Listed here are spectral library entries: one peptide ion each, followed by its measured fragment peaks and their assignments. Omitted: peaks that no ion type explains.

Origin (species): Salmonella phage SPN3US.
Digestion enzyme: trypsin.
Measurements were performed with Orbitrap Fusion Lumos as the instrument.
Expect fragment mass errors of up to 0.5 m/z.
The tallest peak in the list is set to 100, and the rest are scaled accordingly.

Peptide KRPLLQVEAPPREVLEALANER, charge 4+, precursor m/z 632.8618
175.2	43 "y1"
268.3	13 "b2-17"
418.2	20 "y3"
489.3	26 "y4"
602.4	13 "y5"
608.4	20 "b5"
673.4	17 "y6"
736.5	28 "b6"
747.6	100 "y13^2"
782.9	59 "y14^2"
802.4	13 "y7"
807.5	70 "b14^2"
847.4	49 "y15^2"
897.1	48 "y16^2"
Confidence in the match: 99%

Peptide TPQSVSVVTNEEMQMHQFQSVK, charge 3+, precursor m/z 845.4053
129.2	27 "y1-18"
147.1	39 "y1"
171.2	97 "a2"
199.1	35 "b2"
246.2	21 "y2"
327.2	21 "b3"
333.2	38 "y3"
414.2	36 "b4"
461.3	21 "y4"
495.3	43 "b5-18"
513.2	19 "b5"
608.3	32 "y5"
736.4	29 "y6"
811.9	22 "y21^3"
869.1	61 "y14^2"
873.5	43 "y7"
874.5	30 "y7 13C"
968.2	24 "y16^2"
1004.5	21 "y8"
1011.8	49 "y17^2"
1194.6	100 "b21^2"
Confidence in the match: 99%

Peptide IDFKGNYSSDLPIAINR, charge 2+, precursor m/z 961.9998
120.2	54 "imm(F)"
136.2	22 "imm(Y)"
175.2	100 "y1"
201.1	22 "a2"
229.2	54 "b2"
289.2	30 "y2"
376.3	21 "b3"
402.3	19 "y3"
456.5	19 "y8^2"
473.3	38 "y4"
543.4	20 "b5-18 or y10^2"
561.4	27 "b5"
683.5	72 "y6"
774.6	31 "y14^2"
779.6	22 "y7-17"
796.6	69 "y7"
848.1	38 "y15^2"
911.7	21 "y8"
953.0	98 "prec-18^2"
998.7	33 "y9"
1085.7	57 "y10"
1248.7	20 "y11"
Confidence in the match: 99%

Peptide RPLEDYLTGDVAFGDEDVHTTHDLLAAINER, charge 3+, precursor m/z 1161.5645
110.1	92 "imm(H)"
120.1	31 "imm(F)"
129.1	61 "a1"
136.1	30 "imm(Y)"
175.1	47 "y1"
531.1	30 "y4"
602.2	74 "y5"
603.3	32 "y5 13C"
611.2	72 "b5"
673.3	89 "y6"
745.9	87 "y13^2"
786.4	68 "y7"
887.5	24 "b7"
899.6	100 "y8 or b24^3"
908.5	25 "y16-18^2"
917.5	32 "y16^2"
947.5	27 "b17^2"
970.4	22 "b8-18"
1014.5	71 "y9"
1077.1	25 "y19^2"
1116.1	21 "b20^2"
1151.7	33 "y10"
1152.7	28 "y10 13C"
1155.7	68 "prec-18^3"
1252.6	57 "y11"
1353.7	24 "y12"
Confidence in the match: 99%

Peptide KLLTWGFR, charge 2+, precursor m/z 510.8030
120.2	17 "imm(F)"
157.1	7 "y1-18"
175.2	17 "y1"
214.3	8 "a2"
224.2	8 "b2-18"
225.2	9 "b2-17"
242.3	9 "b2"
327.2	10 "a3"
337.3	9 "b3-18"
355.4	11 "b3"
362.2	6 "y3-17"
379.2	12 "y3"
565.3	20 "y4"
666.3	41 "y5"
667.4	6 "y5 13C"
761.4	7 "y6-18"
779.5	100 "y6"
892.5	48 "y7"
Confidence in the match: 99%

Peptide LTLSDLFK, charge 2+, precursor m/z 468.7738
120.1	8 "imm(F)"
129.2	9 "y1-18"
147.1	11 "y1"
187.2	77 "a2"
197.2	17 "b2-18"
215.2	39 "b2"
294.2	34 "y2"
310.2	5 "b3-18"
407.3	21 "y3"
502.3	4 "a5"
512.3	6 "b5-18"
522.3	12 "y4"
530.3	5 "b5"
609.4	53 "y5"
610.3	4 "y5 13C"
704.4	4 "y6-18"
722.4	100 "y6"
723.4	7 "y6 13C"
805.4	10 "y7-18"
823.4	73 "y7"
824.4	5 "y7 13C"
Confidence in the match: 99%